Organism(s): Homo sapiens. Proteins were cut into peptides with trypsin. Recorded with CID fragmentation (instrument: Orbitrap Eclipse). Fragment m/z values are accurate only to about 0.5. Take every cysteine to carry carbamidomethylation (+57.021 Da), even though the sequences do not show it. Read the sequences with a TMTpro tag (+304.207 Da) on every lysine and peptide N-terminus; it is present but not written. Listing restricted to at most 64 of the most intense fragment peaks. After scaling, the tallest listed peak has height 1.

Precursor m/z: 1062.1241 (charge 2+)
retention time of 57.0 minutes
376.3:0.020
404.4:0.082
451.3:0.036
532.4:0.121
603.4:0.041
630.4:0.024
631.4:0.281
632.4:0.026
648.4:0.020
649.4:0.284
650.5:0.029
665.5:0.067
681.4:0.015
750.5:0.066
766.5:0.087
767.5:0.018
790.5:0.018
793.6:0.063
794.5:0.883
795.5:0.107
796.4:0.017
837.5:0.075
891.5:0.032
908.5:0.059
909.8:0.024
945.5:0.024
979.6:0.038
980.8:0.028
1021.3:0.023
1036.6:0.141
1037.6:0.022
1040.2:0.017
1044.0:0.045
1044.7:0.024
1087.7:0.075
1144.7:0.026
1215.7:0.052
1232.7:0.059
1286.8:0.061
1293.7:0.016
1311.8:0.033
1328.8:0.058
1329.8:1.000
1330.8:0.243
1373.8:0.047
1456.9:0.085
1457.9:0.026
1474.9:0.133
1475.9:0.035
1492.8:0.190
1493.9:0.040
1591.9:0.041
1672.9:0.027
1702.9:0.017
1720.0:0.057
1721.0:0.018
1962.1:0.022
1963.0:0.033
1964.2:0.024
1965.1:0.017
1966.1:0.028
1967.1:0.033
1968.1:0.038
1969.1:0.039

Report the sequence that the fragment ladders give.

The neutral mass calculated from the precursor m/z 1062.1241 and charge 2+ is 2122.234 Da.

y series, read from the C-terminus, beginning at water plus a proton (19.018):
y1 451.3: +432.3 = K(+304.21)
y3 649.4: +198.1 = a gap that may be P + T, or V + V (this step gives no order)
y4 750.5: +101.1 = T
y5 837.5: +87.0 = S
y6 908.5: +71.0 = A
y7 979.6: +71.1 = A
y8 1036.6: +57.0 = G
y10 1232.7: +196.1 = a gap that may be P + V (this step gives no order)
y11 1329.8: +97.1 = P
y12 1492.8: +163.0 = Y
y13 1591.9: +99.1 = V
y14 1720.0: +128.1 = Q
Step from the last y ion to MH+: 403.2 = V with the terminal +304.21

From a start of one proton (1.007), the b ions read from the N-terminal end:
b1 404.4: +403.4 = V with the terminal +304.21
b2 532.4: +128.0 = Q
b3 631.4: +99.0 = V
b4 794.5: +163.1 = Y
b(n) 1087.7: +293.2 = a gap that may be H + R (this step gives no order)
b(n) 1144.7: +57.0 = G
b(n) 1286.8: +142.1 = a mass that would fit A + A
b(n) 1373.8: +87.0 = S
b(n) 1474.9: +101.1 = T
b(n) 1672.9: +198.0 = a gap that may be P + T, or V + V (this step gives no order)
From the end of the b ladder to the whole peptide (MH+, less water): 432.3 = K(+304.21)

These singly charged ions give only part of the sequence: VQVYP[gap 196.1]GAAST[gap 198.0]K.

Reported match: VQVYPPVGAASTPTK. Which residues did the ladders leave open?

Gap 196.1 -> PV (196.121)
Gap 198.0 -> PT (198.100)
Its calculated mass is 2122.228 Da, and the precursor gives 2122.234.

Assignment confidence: 99%
Ion assignments: 376.3 [a1], 404.4 [b1], 451.3 [y1], 532.4 [b2], 603.4 [a3], 631.4 [b3], 649.4 [y3], 650.5 [y3 isotope], 665.5 [y11 2+], 750.5 [y4], 766.5 [a4], 794.5 [b4], 795.5 [b4 isotope], 837.5 [y5], 908.5 [y6], 979.6 [y7], 980.8 [y7 isotope], 1036.6 [y8], 1037.6 [y8 isotope], 1087.7 [b7], 1144.7 [b8], 1232.7 [y10], 1286.8 [b10], 1311.8 [y11-H2O], 1329.8 [y11], 1330.8 [y11 isotope], 1373.8 [b11], 1456.9 [b12-H2O], 1474.9 [b12], 1492.8 [y12], 1493.9 [y12 isotope], 1591.9 [y13], 1672.9 [b14], 1702.9 [y14-NH3], 1720.0 [y14], 1721.0 [y14 isotope]